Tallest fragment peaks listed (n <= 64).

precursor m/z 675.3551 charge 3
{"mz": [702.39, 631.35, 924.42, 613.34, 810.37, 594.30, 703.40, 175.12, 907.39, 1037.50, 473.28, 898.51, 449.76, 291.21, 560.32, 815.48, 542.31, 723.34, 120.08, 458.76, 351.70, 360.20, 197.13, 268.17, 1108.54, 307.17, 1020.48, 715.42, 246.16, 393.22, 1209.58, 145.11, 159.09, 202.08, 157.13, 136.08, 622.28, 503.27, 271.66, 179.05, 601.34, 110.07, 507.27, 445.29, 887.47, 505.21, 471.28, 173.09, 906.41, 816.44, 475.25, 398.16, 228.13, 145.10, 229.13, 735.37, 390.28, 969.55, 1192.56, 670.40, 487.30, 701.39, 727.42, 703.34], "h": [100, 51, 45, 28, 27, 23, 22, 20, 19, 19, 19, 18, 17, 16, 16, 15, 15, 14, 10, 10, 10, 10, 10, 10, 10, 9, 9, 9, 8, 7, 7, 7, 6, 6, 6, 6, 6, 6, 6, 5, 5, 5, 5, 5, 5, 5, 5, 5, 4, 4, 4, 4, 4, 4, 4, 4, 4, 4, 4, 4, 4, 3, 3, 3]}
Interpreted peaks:
m/z 175.12: y1
m/z 246.16: y2
m/z 393.22: y3
m/z 507.27: y4
m/z 594.30: y5
m/z 723.34: y6
m/z 810.37: y7
m/z 924.42: y8
m/z 1037.50: y9
m/z 1108.54: y10
m/z 1209.58: y11
m/z 360.20: b2
m/z 473.28: b3
m/z 560.32: b4
m/z 631.35: b5
m/z 702.39: b6
m/z 815.48: b7
m/z 229.13: y2-NH3
m/z 906.41: y8-H2O
m/z 907.39: y8-NH3
m/z 1020.48: y9-NH3
m/z 1192.56: y11-NH3
m/z 542.31: b4-H2O
m/z 613.34: b5-H2O
m/z 898.51: b8-H2O
m/z 969.55: b9-H2O
m/z 445.29: a3
m/z 145.10: int TA-CO
m/z 173.09: int TA
m/z 202.08: int NS
m/z 228.13: int LN
m/z 120.08: imm. F
m/z 145.11: cleaved tag
Match: (+144.10)-SQLSAAITALNSESNFAR (confidence 99%)
PTMs: an iTRAQ 4-plex tag on the N-terminus | Chemical formula: C83[13C]3H142N25[15N]O30 | Error: -1.1 ppm | Intensity explained: 71% | From protein: Citrate synthase, mitochondrial (Cs, Q9CZU6) | Location: 166-183 | Stretches of unproven order: S1-Q2

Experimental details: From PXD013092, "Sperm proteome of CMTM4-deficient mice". Species sampled: Mus musculus. Experimental condition: material: sperm; itraq mix: Cmtm4 knockout and wild type. Protease used: trypsin. MS used: Q Exactive.